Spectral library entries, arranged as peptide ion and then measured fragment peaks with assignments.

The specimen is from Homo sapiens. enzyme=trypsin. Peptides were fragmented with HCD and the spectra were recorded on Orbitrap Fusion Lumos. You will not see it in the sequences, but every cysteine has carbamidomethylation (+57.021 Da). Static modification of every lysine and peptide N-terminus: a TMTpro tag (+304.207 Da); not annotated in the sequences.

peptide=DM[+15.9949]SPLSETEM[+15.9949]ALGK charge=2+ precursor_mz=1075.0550
178.409	374	?
230.170	97	?
233.180	46	?
305.214	76	intact tag
392.247	76	a1
420.242	213	b1
451.320	184	y1
503.279	42	b2-64
508.342	320	y2
567.277	61	b2
590.311	95	b3-64
621.425	130	y3
626.315	32	a3
654.309	121	b3
692.463	110	y4
775.499	84	y5-64
800.447	63	b5-64
839.497	53	y5
842.468	30	?
864.445	64	b5
904.540	43	y6-64
940.444	49	?
951.476	47	b6
968.538	45	y6
1002.049	67	?
1005.589	79	y7-64
1008.015	33	?
1011.054	735	?
1016.520	55	b7-64
1034.048	112	?
1043.053	999	parent-64^2+
1066.050	56	parent-18^2+
1069.585	55	y7
1080.517	58	b7
1134.630	39	y8-64
1181.570	31	b8
1221.661	68	y9-64
1246.611	65	b9-64
1285.660	59	y9
1310.608	58	b9
1329.648	45	?
1393.644	51	b10-64
1400.681	43	?
1431.796	138	y11-64
1464.680	78	b11-64
1495.792	83	y11
1513.763	60	?
1518.829	46	y12-64
1577.763	71	b12-64
1601.865	48	?
1641.760	31	b12
1665.860	43	y13-64
1859.962	75	?
1860.960	110	?
1863.970	64	?
1865.978	92	?
1922.966	33	?
1923.959	94	?
1924.958	128	?
1928.973	81	?
1929.974	126	?
1987.970	36	?
1988.964	50	?
1993.986	37	?
Probability: 99%

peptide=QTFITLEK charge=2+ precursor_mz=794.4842
136.076	33	?
159.092	44	?
173.150	37	?
178.408	999	?
179.170	42	?
230.170	395	?
232.177	79	?
233.180	140	?
274.690	39	?
305.214	298	intact tag
323.225	59	?
388.288	114	?
405.278	123	a1
433.273	517	b1
451.320	628	y1
471.761	61	?
490.293	48	?
506.326	56	a2
534.321	304	b2
548.373	229	?
562.313	42	?
563.317	47	?
580.363	360	y2
637.363	62	?
653.395	185	a3
663.378	84	b3-18
666.458	34	?
681.389	627	b3
693.447	291	y3
704.387	34	?
766.478	145	?
767.425	69	?
776.482	47	y4-18
785.480	155	parent-18^2+
851.494	64	?
867.520	49	?
877.512	125	b5-18
895.521	419	b5
907.578	234	y5
929.709	32	?
964.581	36	?
980.605	32	a6
981.602	35	a6 M+1
990.594	168	b6-18
1008.605	185	b6
1054.647	227	y6
1109.657	43	a7
1137.647	357	b7
1155.692	390	y7
1165.716	47	?
1283.755	114	?
1355.785	59	?
1358.795	134	?
1408.808	43	?
1409.804	78	?
1412.814	34	?
1413.822	47	?
1414.826	67	?
1425.831	148	?
1426.824	484	?
1427.823	689	?
1430.831	415	?
1431.836	536	?
1432.839	798	?
Probability: 99%